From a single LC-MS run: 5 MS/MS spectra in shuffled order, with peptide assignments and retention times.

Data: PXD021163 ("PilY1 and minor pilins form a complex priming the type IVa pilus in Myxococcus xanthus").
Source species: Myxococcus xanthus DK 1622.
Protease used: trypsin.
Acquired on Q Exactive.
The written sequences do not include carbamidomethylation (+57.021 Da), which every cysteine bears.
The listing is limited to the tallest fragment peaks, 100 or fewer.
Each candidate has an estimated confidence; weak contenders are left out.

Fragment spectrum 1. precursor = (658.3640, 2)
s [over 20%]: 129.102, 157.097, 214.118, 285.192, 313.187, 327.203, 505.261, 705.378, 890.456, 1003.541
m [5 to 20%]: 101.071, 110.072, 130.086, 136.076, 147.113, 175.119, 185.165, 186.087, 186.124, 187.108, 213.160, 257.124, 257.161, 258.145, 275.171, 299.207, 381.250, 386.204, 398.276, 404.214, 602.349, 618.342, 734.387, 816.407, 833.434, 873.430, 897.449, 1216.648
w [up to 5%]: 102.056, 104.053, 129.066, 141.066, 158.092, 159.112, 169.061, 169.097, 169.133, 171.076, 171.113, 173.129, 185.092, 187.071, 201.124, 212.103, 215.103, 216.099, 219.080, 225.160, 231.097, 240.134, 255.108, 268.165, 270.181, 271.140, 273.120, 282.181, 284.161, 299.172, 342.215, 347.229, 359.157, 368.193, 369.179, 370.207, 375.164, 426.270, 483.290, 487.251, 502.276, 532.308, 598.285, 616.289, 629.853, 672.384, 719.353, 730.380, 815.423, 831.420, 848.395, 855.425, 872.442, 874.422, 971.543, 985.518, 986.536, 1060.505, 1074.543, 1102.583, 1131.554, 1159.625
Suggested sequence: VGGVIGQSLTEQK
Posterior probability: 99%
Competing matches: n/a
What each peak is: 147.113 -> y1 | 275.171 -> y2 | 404.214 -> y3 | 505.261 -> y4 | 618.342 -> y5 | 705.378 -> y6 | 833.434 -> y7 | 890.456 -> y8 | 1003.541 -> y9 | 502.276 -> y9 2+ | 1159.625 -> y11 | 1216.648 -> y12 | 157.097 -> b2 | 214.118 -> b3 | 313.187 -> b4 | 426.270 -> b5 | 483.290 -> b6 | 130.086 -> y1-NH3 | 257.161 -> y2-H2O | 258.145 -> y2-NH3 | 386.204 -> y3-H2O | 487.251 -> y4-H2O | 815.423 -> y7-H2O | 816.407 -> y7-NH3 | 872.442 -> y8-H2O | 873.430 -> y8-NH3 | 129.102 -> a2 | 186.124 -> a3 | 285.192 -> a4 | 398.276 -> a5 | 158.092 -> internal-GQ-CO | 171.113 -> internal-IG | 173.129 -> internal-SL-CO | 185.165 -> internal-VI-CO | 186.087 -> internal-GQ | 201.124 -> internal-SL | 213.160 -> internal-VI | 216.099 -> internal-QS | 231.097 -> internal-TE | 255.108 -> internal-GQS-H2O | 270.181 -> internal-GVI | 273.120 -> internal-GQS | 299.172 -> internal-IGQ | 327.203 -> internal-GGVI | 359.157 -> internal-TEQ | 101.071 -> imm. Q | 102.056 -> imm. E
RT (min): 39.6

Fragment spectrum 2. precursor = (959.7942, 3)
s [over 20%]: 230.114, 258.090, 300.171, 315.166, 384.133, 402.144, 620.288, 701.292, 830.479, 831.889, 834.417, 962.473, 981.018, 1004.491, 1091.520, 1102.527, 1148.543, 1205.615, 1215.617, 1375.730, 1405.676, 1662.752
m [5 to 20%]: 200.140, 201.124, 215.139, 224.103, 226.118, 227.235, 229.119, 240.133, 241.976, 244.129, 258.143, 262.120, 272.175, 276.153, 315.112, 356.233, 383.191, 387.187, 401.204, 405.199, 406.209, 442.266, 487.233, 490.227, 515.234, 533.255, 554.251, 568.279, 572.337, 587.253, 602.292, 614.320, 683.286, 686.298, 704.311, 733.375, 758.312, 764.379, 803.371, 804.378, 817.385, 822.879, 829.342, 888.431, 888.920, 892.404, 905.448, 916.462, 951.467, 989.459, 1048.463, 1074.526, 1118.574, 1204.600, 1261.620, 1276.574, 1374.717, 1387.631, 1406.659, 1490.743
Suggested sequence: WLVSQGCTGIIPCGSLGEGATLSQEEK
Posterior probability: 99%
Competing matches: n/a
What each peak is: 276.153 -> y2 | 405.199 -> y3 | 533.255 -> y4 | 620.288 -> y5 | 733.375 -> y6 | 834.417 -> y7 | 905.448 -> y8 | 962.473 -> y9 | 1091.520 -> y10 | 1148.543 -> y11 | 1261.620 -> y12 | 1405.676 -> y14 | 1662.752 -> y16 | 831.889 -> y16 2+ | 888.431 -> y17 2+ | 300.171 -> b2 | 614.320 -> b5 | 989.459 -> b9 | 1102.527 -> b10 | 1215.617 -> b11 | 258.143 -> y2-H2O | 387.187 -> y3-H2O | 817.385 -> y7-NH3 | 822.879 -> y16-H2O 2+ | 272.175 -> a2 | 201.124 -> internal-SL | 215.139 -> internal-TL | 230.114 -> internal-GAT | 258.090 -> internal-PC | 315.112 -> internal-PCG | 315.166 -> internal-VSQ | 402.144 -> internal-PCGS
RT (min): 82.4

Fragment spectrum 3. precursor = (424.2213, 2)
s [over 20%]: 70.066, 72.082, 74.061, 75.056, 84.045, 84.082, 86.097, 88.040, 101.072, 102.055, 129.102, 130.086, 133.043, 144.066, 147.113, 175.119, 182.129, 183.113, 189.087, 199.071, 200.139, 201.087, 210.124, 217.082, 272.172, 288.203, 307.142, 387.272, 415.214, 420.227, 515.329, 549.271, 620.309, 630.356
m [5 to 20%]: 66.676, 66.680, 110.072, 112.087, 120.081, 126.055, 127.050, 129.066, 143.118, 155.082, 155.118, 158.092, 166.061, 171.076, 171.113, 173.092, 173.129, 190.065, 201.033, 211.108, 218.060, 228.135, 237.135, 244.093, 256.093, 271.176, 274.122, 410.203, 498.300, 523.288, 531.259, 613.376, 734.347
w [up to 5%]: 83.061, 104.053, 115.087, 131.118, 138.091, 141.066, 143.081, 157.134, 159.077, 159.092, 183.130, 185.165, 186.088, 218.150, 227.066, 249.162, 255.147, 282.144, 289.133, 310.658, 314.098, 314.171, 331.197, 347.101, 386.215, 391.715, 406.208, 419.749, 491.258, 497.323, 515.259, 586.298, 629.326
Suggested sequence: QVAELCK
Posterior probability: 99%
Competing matches: n/a
What each peak is: 147.113 -> y1 | 307.142 -> y2 | 420.227 -> y3 | 549.271 -> y4 | 620.309 -> y5 | 310.658 -> y5 2+ | 228.135 -> b2 | 129.102 -> y1-H2O | 130.086 -> y1-NH3 | 289.133 -> y2-H2O | 531.259 -> y4-H2O | 210.124 -> b2-H2O | 211.108 -> b2-NH3 | 282.144 -> b3-NH3 | 410.203 -> b4-H2O | 523.288 -> b5-H2O | 101.072 -> a1 | 200.139 -> a2 | 271.176 -> a3 | 415.214 -> precursor-H2O 2+ | 314.171 -> internal-AEL | 72.082 -> imm. V | 84.045 -> imm. E-H2O | 84.082 -> imm. K-NH3 | 86.097 -> imm. L/I | 102.055 -> imm. E | 133.043 -> imm. C(cam)
RT (min): 14.5

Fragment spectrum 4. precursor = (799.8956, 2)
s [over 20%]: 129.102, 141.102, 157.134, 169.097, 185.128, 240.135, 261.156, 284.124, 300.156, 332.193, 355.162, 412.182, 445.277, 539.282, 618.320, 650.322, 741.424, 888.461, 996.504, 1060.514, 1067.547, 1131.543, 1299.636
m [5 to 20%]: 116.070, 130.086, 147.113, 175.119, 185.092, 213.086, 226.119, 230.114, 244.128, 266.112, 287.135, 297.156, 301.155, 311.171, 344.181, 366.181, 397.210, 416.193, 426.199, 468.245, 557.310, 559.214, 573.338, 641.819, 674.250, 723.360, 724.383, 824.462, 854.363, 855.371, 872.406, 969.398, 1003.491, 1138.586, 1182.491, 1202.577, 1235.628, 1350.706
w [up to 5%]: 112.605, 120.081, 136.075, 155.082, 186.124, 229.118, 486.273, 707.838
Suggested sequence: ALDPAAGDM[Oxidation]PAQLANK
Posterior probability: 99%
Competing matches: n/a
What each peak is: 147.113 -> y1 | 261.156 -> y2 | 332.193 -> y3 | 445.277 -> y4 | 573.338 -> y5 | 741.424 -> y7 | 888.461 -> y8 | 1003.491 -> y9 | 1060.514 -> y10 | 1131.543 -> y11 | 1202.577 -> y12 | 1299.636 -> y13 | 650.322 -> y13 2+ | 707.838 -> y14 2+ | 185.128 -> b2 | 300.156 -> b3 | 397.210 -> b4 | 468.245 -> b5 | 539.282 -> b6 | 129.102 -> y1-H2O | 130.086 -> y1-NH3 | 244.128 -> y2-NH3 | 824.462 -> y8-CH4SO | 1067.547 -> y11-CH4SO | 1138.586 -> y12-CH4SO | 618.320 -> y13-CH4SO 2+ | 157.134 -> a2 | 141.102 -> internal-PA-CO | 169.097 -> internal-PA | 185.092 -> internal-DP-CO | 213.086 -> internal-DP | 229.118 -> internal-LD | 240.135 -> internal-PAA | 284.124 -> internal-DPA | 297.156 -> internal-PAQ | 355.162 -> internal-DPAA | 412.182 -> internal-PAAGD | 559.214 -> internal-PAAGDM[Oxidation]
RT (min): 36.7

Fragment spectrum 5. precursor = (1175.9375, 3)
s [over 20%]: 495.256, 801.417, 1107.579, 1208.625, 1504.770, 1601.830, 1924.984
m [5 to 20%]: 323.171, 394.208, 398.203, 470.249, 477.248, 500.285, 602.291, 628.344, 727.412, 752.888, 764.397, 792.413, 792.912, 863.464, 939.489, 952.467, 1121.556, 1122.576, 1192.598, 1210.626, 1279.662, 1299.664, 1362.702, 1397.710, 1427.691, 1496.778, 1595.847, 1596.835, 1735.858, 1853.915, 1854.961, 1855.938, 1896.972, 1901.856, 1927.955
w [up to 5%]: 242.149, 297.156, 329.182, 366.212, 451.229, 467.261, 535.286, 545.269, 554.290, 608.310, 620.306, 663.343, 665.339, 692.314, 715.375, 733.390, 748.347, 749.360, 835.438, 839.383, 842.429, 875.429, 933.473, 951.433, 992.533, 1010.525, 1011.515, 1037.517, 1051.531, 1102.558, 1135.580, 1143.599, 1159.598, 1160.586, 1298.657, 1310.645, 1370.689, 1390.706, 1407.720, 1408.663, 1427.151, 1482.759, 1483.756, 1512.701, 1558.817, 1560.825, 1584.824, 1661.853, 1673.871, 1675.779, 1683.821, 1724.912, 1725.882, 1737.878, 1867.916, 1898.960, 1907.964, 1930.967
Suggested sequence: AGLSSFGIGGTNVHVVVEEAPPQATPAPDVQPLDR
Posterior probability: 99%
Competing matches: n/a
What each peak is: 500.285 -> y4 | 628.344 -> y5 | 727.412 -> y6 | 842.429 -> y7 | 939.489 -> y8 | 470.249 -> y8 2+ | 1010.525 -> y9 | 1107.579 -> y10 | 554.290 -> y10 2+ | 1208.625 -> y11 | 1279.662 -> y12 | 1407.720 -> y13 | 1504.770 -> y14 | 752.888 -> y14 2+ | 1601.830 -> y15 | 801.417 -> y15 2+ | 1930.967 -> y18 | 242.149 -> b3 | 329.182 -> b4 | 620.306 -> b7 | 733.390 -> b8 | 1298.657 -> b14 | 1397.710 -> b15 | 1496.778 -> b16 | 1595.847 -> b17 | 1724.912 -> b18 | 1853.915 -> b19 | 1924.984 -> b20 | 1011.515 -> b21 2+ | 1159.598 -> b24 2+ | 992.533 -> y9-H2O | 1390.706 -> y13-NH3 | 1584.824 -> y15-NH3 | 792.413 -> y15-H2O 2+ | 792.912 -> y15-NH3 2+ | 398.203 -> b5-H2O | 545.269 -> b6-H2O | 602.291 -> b7-H2O | 715.375 -> b8-H2O | 1143.599 -> b13-H2O | 1907.964 -> b20-NH3 | 1051.531 -> b22-NH3 2+ | 1896.972 -> a20 | 297.156 -> internal-PQA | 323.171 -> internal-PPQ | 394.208 -> internal-APPQ | 495.256 -> internal-PPQAT | 1299.664 -> b14 isotope
RT (min): 81.9